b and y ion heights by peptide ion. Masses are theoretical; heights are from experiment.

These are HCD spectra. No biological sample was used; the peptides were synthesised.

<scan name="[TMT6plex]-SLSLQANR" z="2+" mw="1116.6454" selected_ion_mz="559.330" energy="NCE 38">
<productMz>175.119 289.162 317.202 360.199 401.233 430.286 488.258 517.318 601.342 630.402 688.374 758.461 801.458 829.498 943.541</productMz>
<rel>1000 100 460 120 10 320 110 870 120 700 340 650 270 260 280</rel>
<assignment>"y1" "y2" "b1" "y3" "y7²⁺" "b2" "y4" "b3" "y5" "b4" "y6" "b5" "y7" "b6" "b7"</assignment>
</scan>

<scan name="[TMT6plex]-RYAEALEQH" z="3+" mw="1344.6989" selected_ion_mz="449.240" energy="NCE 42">
<productMz>156.077 193.639 310.690 375.211 386.271 410.729 467.271 531.793 549.335 595.822 620.372 749.414 820.451 933.536 1062.578</productMz>
<rel>1000 100 50 830 90 530 250 140 20 20 50 580 500 140 70</rel>
<assignment>"y1" "b1²⁺" "b3²⁺" "b4²⁺" "b1" "b5²⁺" "b6²⁺" "b7²⁺" "b2" "b8²⁺" "b3" "b4" "b5" "b6" "b7"</assignment>
</scan>

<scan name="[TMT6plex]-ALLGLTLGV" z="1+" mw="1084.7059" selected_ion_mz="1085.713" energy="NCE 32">
<productMz>301.207 414.291 527.375 584.397 697.481 798.529 911.613 968.634</productMz>
<rel>420 790 690 880 690 1000 340 380</rel>
<assignment>"b1" "b2" "b3" "b4" "b5" "b6" "b7" "b8"</assignment>
</scan>

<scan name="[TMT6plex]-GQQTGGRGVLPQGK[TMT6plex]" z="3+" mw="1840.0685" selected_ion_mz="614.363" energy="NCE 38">
<productMz>281.182 287.192 329.708 376.276 386.250 415.250 433.297 457.754 486.265 535.799 543.309 561.356 592.341 599.367 640.867 644.357 649.891 658.409 701.378 704.897 713.920 733.407 758.399 771.493 777.949 870.561 927.582 1070.590 1183.674</productMz>
<rel>20 121 475 121 51 121 364 252 91 192 131 182 283 111 30 101 121 1000 51 61 91 30 51 111 61 20 81 20 51</rel>
<assignment>"y3²⁺" "b1" "y4²⁺" "y1" "y5²⁺" "b2" "y2" "b7²⁺" "b8²⁺" "b9²⁺" "b3" "y3" "b10²⁺" "y10²⁺" "b11²⁺" "b4" "y11²⁺" "y4" "b5" "b12²⁺" "y12²⁺" "b13²⁺" "b6" "y5" "y13²⁺" "y6" "y7" "b9" "b10"</assignment>
</scan>

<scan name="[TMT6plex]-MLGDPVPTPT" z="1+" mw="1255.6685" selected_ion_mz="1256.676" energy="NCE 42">
<productMz>217.118 318.166 361.211 474.295 531.316 646.343 743.396 842.464</productMz>
<rel>310 20 550 220 210 1000 80 20</rel>
<assignment>"y2" "y3" "b1" "b2" "b3" "b4" "b5" "b6"</assignment>
</scan>

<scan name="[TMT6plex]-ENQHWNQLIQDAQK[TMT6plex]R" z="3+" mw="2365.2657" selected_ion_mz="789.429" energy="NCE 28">
<productMz>175.119 266.692 359.213 366.240 369.690 423.753 462.730 473.256 519.751 532.377 544.325 583.781 600.867 601.314 640.323 660.435 664.896 696.865 721.917 731.473 738.373 814.957 846.500 883.487 924.453 947.516 974.558 1004.537 1038.495 1087.642 1096.584 1166.554 1200.726 1279.638 1328.785 1392.722 1442.828 1628.907 1635.808</productMz>
<rel>420 50 340 1000 240 80 180 190 400 30 80 690 50 570 300 50 80 50 120 370 640 230 170 170 170 40 350 110 150 350 330 100 160 110 90 80 200 70 120</rel>
<assignment>"y1" "y2²⁺" "b1" "y4²⁺" "b4²⁺" "y5²⁺" "b5²⁺" "b2" "b6²⁺" "y2" "y7²⁺" "b7²⁺" "y8²⁺" "b3" "b8²⁺" "y3" "y9²⁺" "b9²⁺" "y10²⁺" "y4" "b4" "y11²⁺" "y5" "y12²⁺" "b5" "y13²⁺" "y6" "y14²⁺" "b6" "y7" "b14²⁺" "b7" "y8" "b8" "y9" "b9" "y10" "y11" "b11"</assignment>
</scan>

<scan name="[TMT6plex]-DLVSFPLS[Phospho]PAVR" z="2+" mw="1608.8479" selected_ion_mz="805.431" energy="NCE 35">
<productMz>175.119 274.187 345.197 442.277 458.281 557.350 644.382 791.450</productMz>
<rel>600 100 590 1000 510 500 450 460</rel>
<assignment>"y1" "y2" "b1" "y4" "b2" "b3" "b4" "b5"</assignment>
</scan>

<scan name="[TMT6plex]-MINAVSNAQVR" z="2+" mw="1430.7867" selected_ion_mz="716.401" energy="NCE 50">
<productMz>175.119 274.187 361.211 402.246 473.283 474.295 587.326 588.338 659.375 674.358 758.443 773.426 844.464 845.475 958.506 959.518 1071.591</productMz>
<rel>770 150 1000 60 190 410 70 860 660 60 120 30 40 60 40 40 20</rel>
<assignment>"y1" "y2" "b1" "y3" "y4" "b2" "y5" "b3" "b4" "y6" "b5" "y7" "y8" "b6" "y9" "b7" "y10"</assignment>
</scan>

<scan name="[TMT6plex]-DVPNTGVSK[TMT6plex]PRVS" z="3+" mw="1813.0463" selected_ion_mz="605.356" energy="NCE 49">
<productMz>345.197 444.266 458.272 541.318 637.375 655.361 685.901 756.409 813.430 815.530 902.562 1058.652 1370.795</productMz>
<rel>1000 480 110 30 10 60 10 20 30 10 30 20 10</rel>
<assignment>"b1" "b2" "y4" "b3" "y10²⁺" "b4" "y11²⁺" "b5" "b6" "y5" "y6" "y8" "y11"</assignment>
</scan>

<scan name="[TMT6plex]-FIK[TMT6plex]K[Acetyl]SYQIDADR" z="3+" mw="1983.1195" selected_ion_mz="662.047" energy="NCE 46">
<productMz>175.119 181.095 290.146 361.183 377.239 424.294 476.210 490.323 509.347 552.863 589.294 634.394 698.424 717.353 847.581 880.416 967.448 1137.553</productMz>
<rel>1000 30 50 570 330 90 50 120 80 110 30 20 20 20 10 20 30 30</rel>
<assignment>"y1" "y3²⁺" "y2" "y3" "b1" "b3²⁺" "y4" "b2" "b4²⁺" "b5²⁺" "y5" "b6²⁺" "b7²⁺" "y6" "b3" "y7" "y8" "y9"</assignment>
</scan>

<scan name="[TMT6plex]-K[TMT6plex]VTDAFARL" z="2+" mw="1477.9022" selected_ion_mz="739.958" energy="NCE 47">
<productMz>288.203 359.240 451.789 487.308 506.309 560.842 577.346 587.428 596.361 686.497 692.373 787.544 793.420 892.489 902.571 973.608 1120.677</productMz>
<rel>70 50 1000 220 30 80 470 170 30 40 30 20 10 30 180 40 20</rel>
<assignment>"y2" "y3" "b4²⁺" "b5²⁺" "y4" "b6²⁺" "y5" "b1" "b7²⁺" "b2" "y6" "b3" "y7" "y8" "b4" "b5" "b6"</assignment>
</scan>

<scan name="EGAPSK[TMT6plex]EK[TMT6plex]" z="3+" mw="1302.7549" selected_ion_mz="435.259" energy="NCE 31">
<productMz>187.071 258.108 376.276 400.229 431.792 475.308 505.318 523.834 559.353 587.863</productMz>
<rel>140 30 200 50 280 690 180 1000 50 60</rel>
<assignment>"b2" "b3" "y1" "b6²⁺" "y3²⁺" "y4²⁺" "y2" "y5²⁺" "y6²⁺" "y7²⁺"</assignment>
</scan>